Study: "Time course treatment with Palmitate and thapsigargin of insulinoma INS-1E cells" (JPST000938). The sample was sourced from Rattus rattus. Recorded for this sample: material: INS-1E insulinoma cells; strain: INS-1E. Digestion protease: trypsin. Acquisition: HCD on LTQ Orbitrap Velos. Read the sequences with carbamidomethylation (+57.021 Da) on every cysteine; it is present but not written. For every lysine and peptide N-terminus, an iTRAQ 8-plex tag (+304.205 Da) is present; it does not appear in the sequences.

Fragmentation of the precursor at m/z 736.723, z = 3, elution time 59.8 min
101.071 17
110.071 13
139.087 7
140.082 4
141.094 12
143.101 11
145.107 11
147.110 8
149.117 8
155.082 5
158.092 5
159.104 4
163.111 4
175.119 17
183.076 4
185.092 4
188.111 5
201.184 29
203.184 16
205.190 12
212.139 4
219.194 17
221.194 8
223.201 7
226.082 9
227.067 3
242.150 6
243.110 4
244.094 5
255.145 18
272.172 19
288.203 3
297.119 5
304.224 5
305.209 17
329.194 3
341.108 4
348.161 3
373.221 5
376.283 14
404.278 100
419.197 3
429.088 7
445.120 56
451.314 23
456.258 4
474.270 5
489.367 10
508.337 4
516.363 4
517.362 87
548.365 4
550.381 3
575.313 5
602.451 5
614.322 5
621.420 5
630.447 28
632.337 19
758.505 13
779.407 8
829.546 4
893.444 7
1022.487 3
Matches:
  VLIQANQDENFGTTTPR (confidence 99%)
Mods: only the fixed ones
Molecular formula: C88[13C]7H154N27[15N]O32
Calculated mass: 2207.1489 Da
Share of listed intensity explained: 56%
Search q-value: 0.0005
Neutral mass: 2207.147 Da
Residues whose order the peaks leave open: N6-D8
Peaks accounted for:
175.119 y1 +R
272.172 y2 +P
373.221 y3 +T
474.270 y4 +T
575.313 y5 +T
632.337 y6 +G
779.407 y7 +F
893.444 y8 +N
1022.487 y9 +E
404.278 b1 +V
517.362 b2 +L
630.447 b3 +I
758.505 b4 +Q
829.546 b5 +A
158.092 y1-NH3
255.145 y2-NH3
456.258 y4-H2O
614.322 y6-H2O
376.283 a1
489.367 a2
602.451 a3
242.150 int(IQ)
243.110 int(NQ)
244.094 int(QD)
101.071 immonium Q
305.209 whole tag